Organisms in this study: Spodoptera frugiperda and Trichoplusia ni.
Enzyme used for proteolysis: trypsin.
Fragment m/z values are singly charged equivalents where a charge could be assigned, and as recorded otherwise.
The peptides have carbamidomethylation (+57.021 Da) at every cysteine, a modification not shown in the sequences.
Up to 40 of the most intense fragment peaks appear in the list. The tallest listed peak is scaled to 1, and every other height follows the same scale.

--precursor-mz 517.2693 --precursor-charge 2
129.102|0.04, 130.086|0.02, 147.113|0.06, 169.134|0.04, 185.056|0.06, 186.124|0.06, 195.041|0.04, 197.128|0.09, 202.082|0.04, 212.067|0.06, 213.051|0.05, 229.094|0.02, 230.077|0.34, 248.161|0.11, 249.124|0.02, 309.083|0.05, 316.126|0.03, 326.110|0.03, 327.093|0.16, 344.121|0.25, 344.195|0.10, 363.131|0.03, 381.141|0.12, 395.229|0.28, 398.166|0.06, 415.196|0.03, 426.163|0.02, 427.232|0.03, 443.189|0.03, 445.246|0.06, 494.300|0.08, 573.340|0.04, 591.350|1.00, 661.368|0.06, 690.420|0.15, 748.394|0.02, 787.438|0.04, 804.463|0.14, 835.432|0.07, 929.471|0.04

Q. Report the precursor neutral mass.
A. Using (m/z − 1.00728) × 2, the mass is 1032.524 Da.

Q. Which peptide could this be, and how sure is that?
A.
  DNNVPVFTK | 0.99

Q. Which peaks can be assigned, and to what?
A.
  129.102 y1-H2O
  130.086 y1-NH3
  147.113 y1
  169.134 int(VP-CO)
  197.128 int(VP)
  202.082 a2
  212.067 b2-H2O
  213.051 b2-NH3
  229.094 int(NN)
  230.077 b2
  248.161 y2
  249.124 int(FT)
  316.126 a3
  326.110 b3-H2O
  327.093 b3-NH3
  344.121 b3
  344.195 int(PVF)
  395.229 y3
  415.196 a4
  426.163 b4-NH3
  443.189 b4
  445.246 int(PVFT)
  494.300 y4
  573.340 y5-H2O
  591.350 y5
  690.420 y6
  787.438 y7-NH3
  804.463 y7

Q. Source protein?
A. Hemolin (LOC113500009, A0A7E5W7H7, Trichoplusia ni), residues 1265 to 1273.

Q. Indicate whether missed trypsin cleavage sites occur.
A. Count: 0.